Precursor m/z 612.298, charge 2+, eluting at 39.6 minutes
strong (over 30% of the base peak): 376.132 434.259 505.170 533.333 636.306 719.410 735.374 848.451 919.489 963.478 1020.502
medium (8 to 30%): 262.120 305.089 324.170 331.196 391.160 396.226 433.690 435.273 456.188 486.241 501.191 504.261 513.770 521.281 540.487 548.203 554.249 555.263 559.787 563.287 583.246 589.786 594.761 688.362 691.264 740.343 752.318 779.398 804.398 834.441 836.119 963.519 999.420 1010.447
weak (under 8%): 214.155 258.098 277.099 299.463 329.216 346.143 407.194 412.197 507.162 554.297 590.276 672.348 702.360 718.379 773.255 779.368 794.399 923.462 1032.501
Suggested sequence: (cam)-SC(cam)AEWVSLSK
Confidence: 90%
Other possibilities: none
PTMs: carbamidomethylation on the N-terminus and carbamidomethylation on C2
Calculated mass: 1222.5652 Da
Intensity explained: 38%
Cleavages seen: 5 of 9
From protein: ATP synthase peripheral stalk subunit d, mitochondrial (ATP5PD, O75947)
Residues whose order the peaks leave open: S1-C2, S7-K10
Ion assignments: y_6 = 719.410 | y_8 = 919.489 | y_7 = 848.451 | y_5 = 533.333 | b_3 = 376.132 | y_4 = 434.259 | b_4 = 505.170 | b_2 = 305.089 | b_5 = 691.264 | a_2 = 277.099 | y_3-H2O = 329.216

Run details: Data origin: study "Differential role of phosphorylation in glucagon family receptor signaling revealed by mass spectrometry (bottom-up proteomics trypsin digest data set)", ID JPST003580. Species of origin: Homo sapiens. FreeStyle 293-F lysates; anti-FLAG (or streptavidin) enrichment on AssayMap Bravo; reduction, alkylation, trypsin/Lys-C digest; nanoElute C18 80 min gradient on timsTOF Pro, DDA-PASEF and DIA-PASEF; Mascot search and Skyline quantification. Conditions of this sample: strain: FreeStyle 293-F; material: cells; treatment: vehicle (DMSO); time: 10 min. The protease used was trypsin.